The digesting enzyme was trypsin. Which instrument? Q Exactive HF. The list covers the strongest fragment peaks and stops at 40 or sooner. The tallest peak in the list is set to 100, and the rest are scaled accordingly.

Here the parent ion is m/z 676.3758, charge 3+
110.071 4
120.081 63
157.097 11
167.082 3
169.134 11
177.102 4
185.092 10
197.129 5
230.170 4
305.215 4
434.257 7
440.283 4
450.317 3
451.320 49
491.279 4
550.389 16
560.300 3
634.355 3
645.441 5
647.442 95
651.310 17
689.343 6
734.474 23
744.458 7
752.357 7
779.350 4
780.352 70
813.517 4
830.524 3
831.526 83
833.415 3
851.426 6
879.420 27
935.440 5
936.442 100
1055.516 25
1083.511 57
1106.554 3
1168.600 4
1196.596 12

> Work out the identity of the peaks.
b6 (936.44); y3 (647.44); y5 (831.53); b4 (780.35); immonium F (120.08); b7 (1083.51); y1 (451.32); b5 (879.42); a7 (1055.52); y4 (734.47); b3 (651.31); y2 (550.39); b8 (1196.60); int(VG) (157.10); int(PV-CO) (169.13); int(PS) (185.09); a4 (752.36); b1 (434.26); a5 (851.43); int(PV) (197.13); a8 (1168.60); b2 (491.28); tag ion (305.22); y5-H2O (813.52); int(PS-H2O) (167.08)

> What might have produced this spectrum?
  [TMTpro]-EGC[Carbamidomethyl]EVGFIPSPVK[TMTpro] [99%]

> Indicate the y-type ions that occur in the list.
y1, y2, y3, y4 and y5.

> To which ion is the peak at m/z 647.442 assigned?
The signal at m/z 647.442 corresponds to y3, namely the last 3 residues (PVK), charge 1+.